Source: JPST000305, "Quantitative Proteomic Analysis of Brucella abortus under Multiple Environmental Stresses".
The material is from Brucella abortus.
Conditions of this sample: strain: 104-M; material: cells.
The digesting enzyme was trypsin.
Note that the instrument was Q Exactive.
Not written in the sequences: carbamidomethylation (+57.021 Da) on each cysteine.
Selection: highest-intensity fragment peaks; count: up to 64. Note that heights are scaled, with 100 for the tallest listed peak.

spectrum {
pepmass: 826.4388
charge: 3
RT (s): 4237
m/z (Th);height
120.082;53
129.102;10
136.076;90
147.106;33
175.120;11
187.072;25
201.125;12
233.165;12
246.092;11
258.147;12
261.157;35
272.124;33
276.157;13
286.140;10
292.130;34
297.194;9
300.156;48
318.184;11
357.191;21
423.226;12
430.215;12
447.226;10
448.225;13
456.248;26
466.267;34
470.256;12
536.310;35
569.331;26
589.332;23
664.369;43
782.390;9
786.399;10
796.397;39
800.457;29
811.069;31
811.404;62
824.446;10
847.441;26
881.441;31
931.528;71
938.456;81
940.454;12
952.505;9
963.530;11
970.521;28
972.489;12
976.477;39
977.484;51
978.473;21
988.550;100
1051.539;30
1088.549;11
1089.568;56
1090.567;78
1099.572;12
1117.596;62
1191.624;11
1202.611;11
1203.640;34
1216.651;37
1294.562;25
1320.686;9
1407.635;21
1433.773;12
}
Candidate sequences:
#1 VGDIALSSVGAYQVEGPGIQLFEK - 99%
Mods: none | Molecular formula: C112H177N27O36 | Calculated mass: 2476.2850 Da | Cleavages seen: 12 of 23 | Protein match: 7-methyl-GTP pyrophosphatase (BruAb1_2043, Q57AJ0) | Protein positions: 148-171 | Neutral mass: 2476.295 Da | Residues the ladder does not order: V1-D3, I4-A5, S7-A11, Y12-Q13, P17-I19, E23-K24
Annotation: 120.082 immonium F, 129.102 a2, 136.076 immonium Y, 258.147 y2-H2O, 272.124 b3, 276.157 y2, 286.140 int. GDI, 292.130 int. GAY, 300.156 int. DIA, 423.226 y3, 456.248 b5, 466.267 y8^2+, 536.310 y4, 569.331 b6, 664.369 y5, 824.446 b9-H2O, 931.528 y8, 952.505 b11-H2O, 970.521 b11, 988.550 y9, 1099.572 y10-H2O, 1117.596 y10, 1216.651 y11